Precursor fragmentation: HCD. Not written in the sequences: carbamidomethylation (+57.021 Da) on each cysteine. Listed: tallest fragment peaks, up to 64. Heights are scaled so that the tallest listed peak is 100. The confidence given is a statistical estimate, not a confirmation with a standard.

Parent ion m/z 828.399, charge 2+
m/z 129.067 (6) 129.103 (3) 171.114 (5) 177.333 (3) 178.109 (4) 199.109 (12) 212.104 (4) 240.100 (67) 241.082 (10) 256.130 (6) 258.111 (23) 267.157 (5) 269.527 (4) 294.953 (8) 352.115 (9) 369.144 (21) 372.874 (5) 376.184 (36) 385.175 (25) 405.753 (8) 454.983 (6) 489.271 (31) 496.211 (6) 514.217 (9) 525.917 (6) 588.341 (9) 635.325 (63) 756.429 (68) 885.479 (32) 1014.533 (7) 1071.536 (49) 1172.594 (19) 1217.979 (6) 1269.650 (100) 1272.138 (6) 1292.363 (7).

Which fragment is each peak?
1269.650: y13 | 756.429: y8 | 240.100: b2-H2O | 635.325: y13++ | 1071.536: y11 | 376.184: y4 | 885.479: y9 | 489.271: y5 | 385.175: int(EPTG) | 258.111: b2 | 369.144: b3-H2O | 1172.594: y12 | 199.109: int(PT) | 241.082: b2-NH3 | 588.341: y6 | 514.217: int(PTGEE) | 1014.533: y10 | 256.130: int(PTG) | 171.114: int(AV) | 129.103: y1-H2O

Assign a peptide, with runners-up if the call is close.
EQEPTGEEPAVLGGDK
Reliability: 99%

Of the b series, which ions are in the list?
b2.

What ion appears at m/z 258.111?
m/z 258.111: b2, the first 2 residues (EQ), charge 1+.

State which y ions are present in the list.
y4, y5, y6, y8, y9, y10, y11, y12 and y13.

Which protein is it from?
DNA oxidative demethylase ALKBH2 (ALKBH2, Q6NS38), residues 19 to 34.